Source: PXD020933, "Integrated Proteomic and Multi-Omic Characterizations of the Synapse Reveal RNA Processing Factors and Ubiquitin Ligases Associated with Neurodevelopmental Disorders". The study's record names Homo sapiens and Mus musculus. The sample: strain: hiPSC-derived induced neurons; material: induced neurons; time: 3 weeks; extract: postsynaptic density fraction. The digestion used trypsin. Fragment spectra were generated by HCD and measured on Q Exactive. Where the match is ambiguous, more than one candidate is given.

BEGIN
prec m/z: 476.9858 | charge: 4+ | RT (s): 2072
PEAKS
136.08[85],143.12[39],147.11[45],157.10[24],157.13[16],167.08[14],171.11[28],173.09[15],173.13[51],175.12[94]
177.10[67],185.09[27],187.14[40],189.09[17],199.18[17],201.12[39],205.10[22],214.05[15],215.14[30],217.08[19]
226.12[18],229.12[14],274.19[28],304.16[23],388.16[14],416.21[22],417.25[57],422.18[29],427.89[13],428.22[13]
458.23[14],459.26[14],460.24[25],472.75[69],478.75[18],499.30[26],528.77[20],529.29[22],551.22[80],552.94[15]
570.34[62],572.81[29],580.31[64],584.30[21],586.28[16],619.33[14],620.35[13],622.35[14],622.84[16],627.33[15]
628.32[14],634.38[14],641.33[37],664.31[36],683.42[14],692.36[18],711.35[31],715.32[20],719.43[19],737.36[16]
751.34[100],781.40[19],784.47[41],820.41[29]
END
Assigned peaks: 175.12 y1 | 185.09 b2-CH4SO | 274.19 y2 | 427.89 y11^3 | 428.22 y11^3 M+1 | 460.24 y8^2 | 528.77 y9^2 | 552.94 y14^3 | 641.33 y11^2 | 820.41 y7
Best candidate: TM[Oxidation]LDFPQHVSSDKEVR
How sure: strong
PTMs: oxidation on M2 | Monoisotopic mass: 1903.9098 Da | Precursor error: +2.2 ppm | Matched intensity: 16% | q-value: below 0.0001 | Species: Homo sapiens | Neutral mass: 1903.914 Da | Residues whose order the peaks leave open: T1-M2, L3-F5, P6-Q7, S10-E14